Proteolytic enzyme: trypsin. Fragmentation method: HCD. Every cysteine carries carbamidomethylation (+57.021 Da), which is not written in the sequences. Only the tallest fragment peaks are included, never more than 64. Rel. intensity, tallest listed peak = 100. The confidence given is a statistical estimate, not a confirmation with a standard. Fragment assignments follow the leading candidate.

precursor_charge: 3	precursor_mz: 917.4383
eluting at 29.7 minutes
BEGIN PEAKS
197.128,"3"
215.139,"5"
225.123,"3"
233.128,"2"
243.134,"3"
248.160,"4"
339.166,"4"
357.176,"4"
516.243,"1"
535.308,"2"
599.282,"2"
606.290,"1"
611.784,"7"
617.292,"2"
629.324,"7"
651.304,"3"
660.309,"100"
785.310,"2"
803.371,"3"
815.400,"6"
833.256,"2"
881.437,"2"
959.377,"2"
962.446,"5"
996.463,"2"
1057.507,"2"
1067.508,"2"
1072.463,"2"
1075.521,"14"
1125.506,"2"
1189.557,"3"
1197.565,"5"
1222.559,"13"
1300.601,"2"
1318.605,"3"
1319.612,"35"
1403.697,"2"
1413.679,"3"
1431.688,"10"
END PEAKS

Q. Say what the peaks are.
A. 248.160 y(2), 535.308 y(5), 881.437 y(8), 996.463 y(9), 1125.506 y(10), 1222.559 y(11), 611.784 y(11)(2+), 1319.612 y(12), 660.309 y(12)(2+), 1067.508 y(20)(2+), 1197.565 y(22)(2+), 243.134 b(2), 357.176 b(3), 617.292 b(5), 803.371 b(6), 1318.605 b(12), 1431.688 b(13), 225.123 b(2)-18, 339.166 b(3)-18, 599.282 b(5)-18, 1300.601 b(12)-18, 1413.679 b(13)-18, 215.139 a(2), 1403.697 a(13)

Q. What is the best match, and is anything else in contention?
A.
* ELNPYWKDGGTGLPPEDCSVSSITK, probability 0.99

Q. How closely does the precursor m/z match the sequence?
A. A theoretical m/z of 917.4374 puts the error at +0.9 ppm.

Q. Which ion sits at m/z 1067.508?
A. m/z 1067.508 is assigned as y(20)(2+), that is, the last 20 residues (WKDGGTGLPPEDCSVSSITK), charge 2+.